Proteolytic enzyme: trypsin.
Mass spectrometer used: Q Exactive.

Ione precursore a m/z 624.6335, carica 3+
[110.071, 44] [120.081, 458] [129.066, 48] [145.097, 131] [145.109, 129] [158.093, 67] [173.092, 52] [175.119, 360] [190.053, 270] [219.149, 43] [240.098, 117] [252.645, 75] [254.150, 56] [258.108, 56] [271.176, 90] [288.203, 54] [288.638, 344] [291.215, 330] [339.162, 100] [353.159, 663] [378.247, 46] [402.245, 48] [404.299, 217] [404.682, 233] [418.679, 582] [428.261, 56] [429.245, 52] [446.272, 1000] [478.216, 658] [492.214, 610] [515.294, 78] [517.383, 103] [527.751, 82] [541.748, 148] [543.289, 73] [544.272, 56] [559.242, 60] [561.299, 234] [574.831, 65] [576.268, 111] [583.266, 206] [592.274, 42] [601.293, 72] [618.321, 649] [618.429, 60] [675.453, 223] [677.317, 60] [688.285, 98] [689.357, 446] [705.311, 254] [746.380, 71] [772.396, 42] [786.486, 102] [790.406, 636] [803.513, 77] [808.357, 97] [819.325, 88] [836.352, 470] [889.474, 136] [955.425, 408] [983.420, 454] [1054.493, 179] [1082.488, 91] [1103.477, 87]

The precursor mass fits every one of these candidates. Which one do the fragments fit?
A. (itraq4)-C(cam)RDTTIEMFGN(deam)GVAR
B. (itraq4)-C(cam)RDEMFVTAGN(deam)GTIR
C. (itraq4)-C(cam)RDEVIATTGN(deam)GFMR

B, i.e. (itraq4)-C(cam)RDEMFVTAGN(deam)GTIR. The counts of b and y ions that match are 6 for A, 19 for B and 7 for C.

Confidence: confident
Marked peaks:
| m/z | ion |
|---|---|
| 120.081 | Imm-F |
| 129.066 | int AG |
| 145.097 | int TA-CO |
| 145.109 | cleaved tag |
| 158.093 | y_1-NH3 |
| 173.092 | int TA |
| 175.119 | y_1 |
| 271.176 | y_2-NH3 |
| 288.203 | y_2 |
| 288.638 | b_3(2+) |
| 353.159 | b_4(2+) |
| 418.679 | b_5(2+) |
| 428.261 | y_4-H2O |
| 429.245 | y_4-NH3 |
| 446.272 | y_4 |
| 492.214 | b_6(2+) |
| 541.748 | b_7(2+) |
| 543.289 | y_5-H2O |
| 544.272 | y_5-NH3 |
| 559.242 | b_3-NH3 |
| 561.299 | y_5 |
| 576.268 | b_3 |
| 583.266 | b_8-H2O(2+) |
| 592.274 | b_8(2+) |
| 601.293 | y_6-NH3 |
| 618.321 | y_6 |
| 677.317 | a_4 |
| 688.285 | b_4-NH3 |
| 689.357 | y_7 |
| 705.311 | b_4 |
| 772.396 | y_8-H2O |
| 790.406 | y_8 |
| 808.357 | a_5 |
| 819.325 | b_5-NH3 |
| 836.352 | b_5 |
| 889.474 | y_9 |
| 955.425 | a_6 |
| 983.420 | b_6 |
| 1054.493 | a_7 |
| 1082.488 | b_7 |